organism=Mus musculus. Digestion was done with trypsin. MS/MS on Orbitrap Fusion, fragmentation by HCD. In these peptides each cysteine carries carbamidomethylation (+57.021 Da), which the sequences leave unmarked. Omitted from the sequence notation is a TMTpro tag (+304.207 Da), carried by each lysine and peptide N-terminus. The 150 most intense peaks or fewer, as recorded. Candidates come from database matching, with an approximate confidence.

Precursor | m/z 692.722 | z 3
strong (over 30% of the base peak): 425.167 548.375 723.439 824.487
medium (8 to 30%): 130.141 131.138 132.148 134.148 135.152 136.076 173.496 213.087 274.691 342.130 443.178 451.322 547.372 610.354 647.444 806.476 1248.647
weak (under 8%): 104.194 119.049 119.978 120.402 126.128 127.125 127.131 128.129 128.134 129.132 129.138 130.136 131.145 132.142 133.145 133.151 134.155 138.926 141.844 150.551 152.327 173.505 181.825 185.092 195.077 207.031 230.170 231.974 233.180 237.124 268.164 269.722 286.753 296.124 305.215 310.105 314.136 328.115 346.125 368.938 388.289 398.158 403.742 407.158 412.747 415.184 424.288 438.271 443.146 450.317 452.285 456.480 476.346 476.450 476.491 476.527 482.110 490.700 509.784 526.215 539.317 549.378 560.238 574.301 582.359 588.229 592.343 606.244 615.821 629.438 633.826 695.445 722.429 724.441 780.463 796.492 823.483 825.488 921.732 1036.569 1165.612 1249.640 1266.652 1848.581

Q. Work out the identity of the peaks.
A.
* 126.128 = reporter
* 127.125 = reporter
* 127.131 = reporter
* 128.129 = reporter
* 128.134 = reporter
* 129.132 = reporter
* 129.138 = reporter
* 130.136 = reporter
* 130.141 = reporter
* 131.138 = reporter
* 131.145 = reporter
* 132.142 = reporter
* 132.148 = reporter
* 133.145 = reporter
* 133.151 = reporter
* 134.148 = reporter
* 134.155 = reporter
* 135.152 = reporter
* 136.076 = imm Y
* 185.092 = internal PD-CO
* 213.087 = internal PD
* 274.691 = y2++
* 296.124 = internal TPD-H2O
* 305.215 = intact tag
* 314.136 = internal TPD
* 328.115 = internal DET-H2O
* 342.130 = internal PDE
* 346.125 = internal DET
* 424.288 = a1
* 443.178 = internal TPDE
* 451.322 = y1
* 452.285 = b1
* 539.317 = b2
* 548.375 = y2
* 549.378 = y2 iso1
* 582.359 = a3
* 592.343 = b3-H2O
* 606.244 = internal PDETY
* 610.354 = b3
* 647.444 = y3
* 695.445 = a4
* 723.439 = b4
* 724.441 = b4 iso1
* 796.492 = a5
* 806.476 = b5-H2O
* 824.487 = b5
* 825.488 = b5 iso1
* 1036.569 = b7
* 1165.612 = b8
* 1248.647 = b9-H2O
* 1249.640 = b9-H2O iso1
* 1266.652 = b9

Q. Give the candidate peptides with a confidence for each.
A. FSALTPDETYVPK, 99%

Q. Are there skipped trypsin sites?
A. None.

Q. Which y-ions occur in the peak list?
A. y1, y2 and y3.

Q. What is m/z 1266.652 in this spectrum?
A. The signal at m/z 1266.652 is annotated b9: the first 9 residues (FSALTPDET), charge 1+.

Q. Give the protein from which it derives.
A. Albumin (ALB, P02769, Bos taurus), residues 511 to 523.